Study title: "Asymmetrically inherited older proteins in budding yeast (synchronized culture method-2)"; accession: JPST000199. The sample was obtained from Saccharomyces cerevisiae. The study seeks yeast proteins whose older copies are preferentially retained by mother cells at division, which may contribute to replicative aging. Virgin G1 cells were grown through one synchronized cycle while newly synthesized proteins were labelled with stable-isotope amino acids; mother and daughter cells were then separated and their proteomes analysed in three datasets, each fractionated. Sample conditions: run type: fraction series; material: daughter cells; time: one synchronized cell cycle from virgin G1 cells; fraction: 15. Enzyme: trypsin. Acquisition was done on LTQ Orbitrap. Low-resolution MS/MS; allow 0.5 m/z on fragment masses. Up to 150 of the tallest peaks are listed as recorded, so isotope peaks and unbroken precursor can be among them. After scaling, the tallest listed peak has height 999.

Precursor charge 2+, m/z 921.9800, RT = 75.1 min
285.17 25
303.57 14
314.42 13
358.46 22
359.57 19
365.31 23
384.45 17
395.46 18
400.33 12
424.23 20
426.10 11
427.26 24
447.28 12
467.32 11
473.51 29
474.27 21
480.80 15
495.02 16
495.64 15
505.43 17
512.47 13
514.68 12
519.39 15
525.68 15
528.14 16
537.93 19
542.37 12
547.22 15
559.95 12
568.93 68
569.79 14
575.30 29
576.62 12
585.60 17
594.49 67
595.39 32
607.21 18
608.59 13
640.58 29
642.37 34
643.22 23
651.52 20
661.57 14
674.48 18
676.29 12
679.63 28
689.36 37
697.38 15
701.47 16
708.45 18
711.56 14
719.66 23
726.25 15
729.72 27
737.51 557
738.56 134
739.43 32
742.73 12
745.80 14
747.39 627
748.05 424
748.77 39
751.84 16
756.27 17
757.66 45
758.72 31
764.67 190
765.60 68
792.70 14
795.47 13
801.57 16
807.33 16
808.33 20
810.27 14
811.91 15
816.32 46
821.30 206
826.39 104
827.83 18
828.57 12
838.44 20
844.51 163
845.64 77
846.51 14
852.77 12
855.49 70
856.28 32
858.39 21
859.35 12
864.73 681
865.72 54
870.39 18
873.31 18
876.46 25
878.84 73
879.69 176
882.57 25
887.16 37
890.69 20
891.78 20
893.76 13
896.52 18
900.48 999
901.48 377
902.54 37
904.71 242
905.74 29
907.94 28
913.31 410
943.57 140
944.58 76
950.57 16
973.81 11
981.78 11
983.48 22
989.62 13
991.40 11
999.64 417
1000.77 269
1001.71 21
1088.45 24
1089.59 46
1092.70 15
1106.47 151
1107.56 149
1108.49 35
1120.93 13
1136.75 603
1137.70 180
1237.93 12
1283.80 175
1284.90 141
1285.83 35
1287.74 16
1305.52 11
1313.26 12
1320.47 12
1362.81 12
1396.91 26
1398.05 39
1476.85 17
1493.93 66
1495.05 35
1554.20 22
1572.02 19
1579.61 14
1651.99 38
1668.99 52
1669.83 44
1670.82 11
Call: DSFPIFHVYPTSSLAR[+6.0201] - high
Mods: a heavy SILAC label on R16; Molecular formula: C80[13C]6H125N21O24; Backbone bonds with an ion: 11 of 15; Protein: Protein SDS23 (SDS23, P53172); Taxon: Saccharomyces cerevisiae; Neutral mass: 1841.945 Da
Peaks accounted for: y3 365.31, y6 640.58, y7 737.51, y8 900.48, y9 999.64, y10 1136.75, y10^2 568.93, y11 1283.80, y12 1396.91, y13 1493.93, y13^2 747.39, y14^2 821.30, y15^2 864.73, b7 844.51, b8 943.57, b9 1106.47, y8-H2O 882.57, b6-H2O 689.36, b7-H2O 826.39, precursor-H2O^2 913.31, y7 iso1 738.56, b7 iso1 845.64, y8 iso1 901.48, b8 iso1 944.58, y9 iso1 1000.77, y10 iso1 1137.70, y11 iso1 1284.90, y13 iso1 1495.05